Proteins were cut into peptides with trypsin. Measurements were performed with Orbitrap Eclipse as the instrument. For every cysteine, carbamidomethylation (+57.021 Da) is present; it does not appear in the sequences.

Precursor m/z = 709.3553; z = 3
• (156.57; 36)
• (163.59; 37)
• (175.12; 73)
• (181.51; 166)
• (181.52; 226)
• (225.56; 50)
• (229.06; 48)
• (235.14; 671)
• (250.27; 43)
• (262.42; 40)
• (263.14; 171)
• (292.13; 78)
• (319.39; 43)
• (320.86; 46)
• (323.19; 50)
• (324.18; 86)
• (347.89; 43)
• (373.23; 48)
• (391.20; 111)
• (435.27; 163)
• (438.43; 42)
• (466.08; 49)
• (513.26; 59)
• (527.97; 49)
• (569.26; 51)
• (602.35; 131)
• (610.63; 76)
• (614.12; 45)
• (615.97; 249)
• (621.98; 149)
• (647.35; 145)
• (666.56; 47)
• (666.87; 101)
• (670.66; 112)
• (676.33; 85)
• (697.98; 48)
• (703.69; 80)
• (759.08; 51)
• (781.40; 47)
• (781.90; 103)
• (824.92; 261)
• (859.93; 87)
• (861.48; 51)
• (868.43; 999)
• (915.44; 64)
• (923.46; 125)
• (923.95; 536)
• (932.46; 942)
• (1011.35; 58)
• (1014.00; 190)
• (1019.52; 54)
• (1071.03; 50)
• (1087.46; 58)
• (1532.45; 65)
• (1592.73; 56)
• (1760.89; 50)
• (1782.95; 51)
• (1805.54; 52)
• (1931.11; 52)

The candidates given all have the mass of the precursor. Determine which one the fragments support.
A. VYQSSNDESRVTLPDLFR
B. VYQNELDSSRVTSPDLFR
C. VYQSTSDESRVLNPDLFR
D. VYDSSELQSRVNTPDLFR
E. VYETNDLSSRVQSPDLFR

A, peptide VYQSSNDESRVTLPDLFR.

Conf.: high
Identified fragments:
175.12: y1
435.27: y3
647.35: y5
324.18: y5++
861.48: y7
602.35: y10++
666.87: y11++
781.40: y13++
824.92: y14++
868.43: y15++
932.46: y16++
621.98: y16+++
1014.00: y17++
676.33: y17+++
263.14: b2
391.20: b3
923.46: y16-H2O++
923.95: y16-NH3++
235.14: a2
292.13: internal-YQ